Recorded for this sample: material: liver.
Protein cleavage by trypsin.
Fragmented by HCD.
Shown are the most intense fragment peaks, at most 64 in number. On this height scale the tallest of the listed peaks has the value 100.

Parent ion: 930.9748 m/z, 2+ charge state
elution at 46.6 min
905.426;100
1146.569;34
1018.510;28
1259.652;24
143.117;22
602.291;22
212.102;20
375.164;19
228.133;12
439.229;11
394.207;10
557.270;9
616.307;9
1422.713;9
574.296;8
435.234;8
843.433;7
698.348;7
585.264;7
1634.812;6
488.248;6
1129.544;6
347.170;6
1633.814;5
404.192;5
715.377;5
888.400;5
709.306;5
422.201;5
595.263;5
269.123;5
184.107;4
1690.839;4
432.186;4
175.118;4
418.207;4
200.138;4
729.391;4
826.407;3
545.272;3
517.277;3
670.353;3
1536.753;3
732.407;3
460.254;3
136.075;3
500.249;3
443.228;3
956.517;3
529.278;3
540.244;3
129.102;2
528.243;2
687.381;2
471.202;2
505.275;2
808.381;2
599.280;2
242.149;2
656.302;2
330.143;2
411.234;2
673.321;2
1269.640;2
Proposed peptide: (+57.02)-LGPNYLQIPVNC(+57.02)PYR, 75%
Matched peaks: Y immonium at 136.075 | a1 at 143.117 | y1 at 175.118 | internal PN-CO at 184.107 | a2 at 200.138 | internal PN at 212.102 | b2 at 228.133 | internal LQ at 242.149 | internal GPN at 269.123 | internal PNY at 375.164 | a4 at 411.234 | y3-NH3 at 418.207 | b4-NH3 at 422.201 | internal GPNY at 432.186 | y3 at 435.234 | b4 at 439.229 | internal PVNC(+57.02) at 471.202 | internal PNYL at 488.248 | a5 at 574.296 | b5-NH3 at 585.264 | y4 at 595.263 | b5 at 602.291 | internal PNYLQ at 616.307 | a6 at 687.381 | b6-NH3 at 698.348 | y5 at 709.306 | b6 at 715.377 | internal PNYLQI at 729.391 | y6 at 808.381 | b7-NH3 at 826.407 | b7 at 843.433 | y7-NH3 at 888.400 | y7 at 905.426 | b8 at 956.517 | y8 at 1018.510 | y9-NH3 at 1129.544 | y9 at 1146.569 | y10 at 1259.652 | y11 at 1422.713 | y12 at 1536.753 | y13 at 1633.814 | y13 isotope at 1634.812 | y14 at 1690.839